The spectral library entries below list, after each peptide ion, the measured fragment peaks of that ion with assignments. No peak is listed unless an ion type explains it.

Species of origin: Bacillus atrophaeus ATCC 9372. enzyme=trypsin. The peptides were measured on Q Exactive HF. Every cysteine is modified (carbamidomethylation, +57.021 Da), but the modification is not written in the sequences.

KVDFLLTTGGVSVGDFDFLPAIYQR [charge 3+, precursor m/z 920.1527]
215.139;9 <int(LT)>
233.164;5 <int(FL-28)>
261.158;6 <int(FL)>
263.100;5 <int(DF)>
282.181;4 <int(LPA)>
303.175;4 <y2>
374.209;10 <y6^2+>
466.236;14 <y3>
579.317;6 <y4>
603.349;7 <b5>
650.362;8 <y5>
716.431;10 <b6>
730.370;5 <y6-17>
747.413;100 <y6>
817.487;6 <b7>
860.493;17 <y7>
918.512;8 <b8>
1007.557;17 <y8>
1032.555;5 <b10>
1122.580;15 <y9>
1131.623;11 <b11>
1218.663;8 <b12>
1269.651;8 <y10>
1384.683;5 <y11>
1441.690;16 <y12>
Confidence in the match: 99%

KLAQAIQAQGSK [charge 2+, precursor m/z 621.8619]
129.102;100 <y1-18>
291.166;16 <y3>
313.224;13 <b3>
490.265;18 <y5>
613.355;20 <parent-17^2+>
731.407;24 <y7>
802.436;34 <y8>
1001.535;58 <y10>
1114.616;31 <y11>
Confidence in the match: 99%

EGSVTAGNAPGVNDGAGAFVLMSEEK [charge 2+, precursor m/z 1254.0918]
274.103;4 <b3>
276.156;6 <y2>
314.146;3 <int(AGNA)>
355.162;4 <b4-18>
456.207;10 <b5-18>
483.218;6 <int(PGVND)>
492.229;23 <y4>
527.240;8 <b6-18>
584.269;4 <b7-18>
623.268;19 <y5>
699.295;5 <b8-17>
716.312;3 <b8>
736.351;23 <y6>
769.344;32 <b9-18>
787.362;14 <b9>
835.423;15 <y7>
860.915;17 <y17^2+>
982.494;13 <y8>
1040.521;3 <b12>
1110.544;17 <y10>
1181.597;4 <y11>
1238.605;28 <y12>
1353.630;9 <y13>
1467.687;25 <y14>
1566.728;4 <y15>
1567.738;5 <y15 isotope>
1703.785;9 <y17-17>
1720.818;100 <y17>
1791.876;12 <y18>
1905.903;4 <y19>
1962.935;15 <y20>
Confidence in the match: 99%